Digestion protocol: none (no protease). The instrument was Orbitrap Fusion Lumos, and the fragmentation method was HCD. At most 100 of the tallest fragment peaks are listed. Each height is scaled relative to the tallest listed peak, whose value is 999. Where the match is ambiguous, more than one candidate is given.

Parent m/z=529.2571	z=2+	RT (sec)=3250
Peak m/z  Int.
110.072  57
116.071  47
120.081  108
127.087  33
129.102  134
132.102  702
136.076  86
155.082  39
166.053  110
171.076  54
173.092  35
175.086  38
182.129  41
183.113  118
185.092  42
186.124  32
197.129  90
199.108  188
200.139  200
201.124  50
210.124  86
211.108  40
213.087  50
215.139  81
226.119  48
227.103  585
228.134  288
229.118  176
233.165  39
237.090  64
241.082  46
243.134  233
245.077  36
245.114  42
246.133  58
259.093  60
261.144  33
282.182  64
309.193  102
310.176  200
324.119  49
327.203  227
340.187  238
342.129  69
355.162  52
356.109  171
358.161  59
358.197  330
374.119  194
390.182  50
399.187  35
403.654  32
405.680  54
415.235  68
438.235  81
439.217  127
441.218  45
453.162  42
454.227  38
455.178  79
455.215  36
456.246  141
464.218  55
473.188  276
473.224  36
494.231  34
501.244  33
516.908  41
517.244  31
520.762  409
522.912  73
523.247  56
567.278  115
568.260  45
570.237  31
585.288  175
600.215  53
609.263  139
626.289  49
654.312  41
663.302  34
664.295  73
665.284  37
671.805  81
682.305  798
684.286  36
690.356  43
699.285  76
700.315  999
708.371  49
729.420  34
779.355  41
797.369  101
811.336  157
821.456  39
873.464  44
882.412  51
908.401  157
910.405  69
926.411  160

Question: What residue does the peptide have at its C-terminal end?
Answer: L/I (leucine or isoleucine).

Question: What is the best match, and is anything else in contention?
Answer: QVVEEDPEL
Reliability: firm
Lower-ranked matches: nothing close

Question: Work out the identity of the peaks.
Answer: y1+ (132.10) | DP-CO internal (185.09) | PE-CO internal (199.11) | a2+ (200.14) | VE-CO internal (201.12) | b2-H2O+ (210.12) | b2-NH3+ (211.11) | DP internal (213.09) | PE internal (227.10) | b2+ (228.13) | VE internal (229.12) | EE-H2O internal (241.08) | y2-H2O+ (243.13) | ED internal (245.08) | EE internal (259.09) | y2+ (261.14) | b3-H2O+ (309.19) | b3-NH3+ (310.18) | EDP-H2O internal (324.12) | b3+ (327.20) | y3-H2O+ (340.19) | EDP internal (342.13) | EED-H2O internal (356.11) | VEE internal (358.16) | y3+ (358.20) | EED internal (374.12) | b4-H2O+ (438.24) | b4-NH3+ (439.22) | y4-H2O+ (455.22) | b4+ (456.25) | VEED internal (473.19) | y4+ (473.22) | b5-H2O+ (567.28) | b5-NH3+ (568.26) | b5+ (585.29) | b6-H2O+ (682.31) | b6+ (700.32) | b7-H2O+ (779.36) | b7+ (797.37) | b8-H2O+ (908.40) | b8+ (926.41)